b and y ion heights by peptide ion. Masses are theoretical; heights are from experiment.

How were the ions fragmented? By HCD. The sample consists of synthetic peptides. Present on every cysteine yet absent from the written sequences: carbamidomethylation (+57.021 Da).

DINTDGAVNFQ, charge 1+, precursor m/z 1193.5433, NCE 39
687.294|11 [b7]  616.257|9 [b6]  444.209|65 [b4]
408.188|20 [y3]  343.161|95 [b3]  294.145|97 [y2]
229.118|100 [b2]  147.076|96 [y1]

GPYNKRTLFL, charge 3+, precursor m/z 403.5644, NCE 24
930.516|1 [b8]  891.541|1 [y7]  817.432|1 [b7]
716.384|1 [b6]  649.403|1 [y5]  576.332|5 [y9++]
539.296|100 [b9++]  527.806|40 [y8++]  465.761|25 [b8++]
446.274|4 [y7++]  432.188|1 [b4]  409.219|2 [b7++]
389.253|1 [y6++]  358.696|1 [b6++]  318.145|3 [b3]
279.170|7 [y2]  155.081|10 [b2]  132.102|30 [y1]

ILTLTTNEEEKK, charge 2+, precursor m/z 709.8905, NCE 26
1192.606|70 [y10]  1091.558|28 [y9]  978.474|67 [y8]
877.426|31 [y7]  776.378|8 [y6]  653.348|27 [y11++]
596.806|100 [y10++]  546.283|10 [y9++]  533.293|2 [y4]
489.741|3 [y8++]  404.250|3 [y3]  328.223|32 [b3]
275.208|10 [y2]  227.175|43 [b2]  147.113|4 [y1]

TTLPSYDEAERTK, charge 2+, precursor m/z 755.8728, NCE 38
1308.643|6 [y11]  1195.559|100 [y10]  1098.506|61 [y9]
1011.474|34 [y8]  848.411|37 [y7]  733.384|56 [y6]
654.825|2 [y11++]  604.341|32 [y5]  598.283|32 [y10++]
549.757|8 [y9++]  533.304|9 [y4]  506.241|6 [y8++]
424.709|2 [y7++]  413.239|1 [b4]  404.262|21 [y3]
367.196|1 [y6++]  316.187|1 [b3]  248.160|5 [y2]
203.103|50 [b2]  147.113|3 [y1]

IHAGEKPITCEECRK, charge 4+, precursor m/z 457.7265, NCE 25
982.408|3 [y7]  881.360|3 [y6]  789.374|2 [y13++]
753.856|3 [y12++]  725.345|2 [y11++]  721.330|3 [y5]
683.327|2 [b12++]  636.346|7 [b6]  596.776|61 [y9++]
592.287|3 [y4]  572.271|67 [y14+++]  561.264|3 [b14+++]
548.250|38 [y8++]  526.585|100 [y13+++]  508.251|15 [b5]
502.906|8 [y12+++]  491.708|17 [y7++]  474.269|2 [b9++]
463.245|5 [y3]  441.184|4 [y6++]  440.885|2 [y10+++]
423.745|2 [b8++]  398.186|48 [y9+++]  367.203|3 [b7++]
322.187|7 [b3]  296.647|5 [y4++]  251.150|39 [b2]
232.126|3 [y3++]  147.113|5 [y1]

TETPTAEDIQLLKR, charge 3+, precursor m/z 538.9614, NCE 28
1085.631|4 [y9]  1014.594|5 [y8]  885.552|4 [y7]
757.415|4 [y13++]  730.325|7 [b7]  692.893|65 [y12++]
657.441|7 [y5]  642.370|100 [y11++]  593.843|17 [y10++]
543.319|11 [y9++]  529.382|3 [y4]  507.801|3 [y8++]
416.298|4 [y3]  385.766|4 [y6++]  332.145|11 [b3]
231.098|57 [b2]  175.119|11 [y1]

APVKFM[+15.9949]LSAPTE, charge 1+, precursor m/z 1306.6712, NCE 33
1159.618|4 [b11]  1039.513|10 [y9]  961.518|62 [b9]
890.480|44 [b8]  803.448|40 [b7]  690.364|66 [b6]
543.329|100 [b5]  417.198|18 [y4]  396.261|86 [b4]
346.161|72 [y3]  268.166|68 [b3]  249.108|9 [y2]
169.097|80 [b2]

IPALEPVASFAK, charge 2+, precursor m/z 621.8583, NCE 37
1129.625|5 [y11]  1032.572|23 [y10]  961.535|21 [y9]
848.451|20 [y8]  791.466|1 [b8]  719.409|100 [y7]
622.356|8 [y6]  565.316|12 [y11++]  524.308|12 [b5]
523.287|29 [y5]  516.790|1 [y10++]  452.250|30 [y4]
395.265|5 [b4]  365.218|22 [y3]  360.208|7 [y7++]
282.181|70 [b3]  218.150|22 [y2]  211.144|25 [b2]
147.113|20 [y1]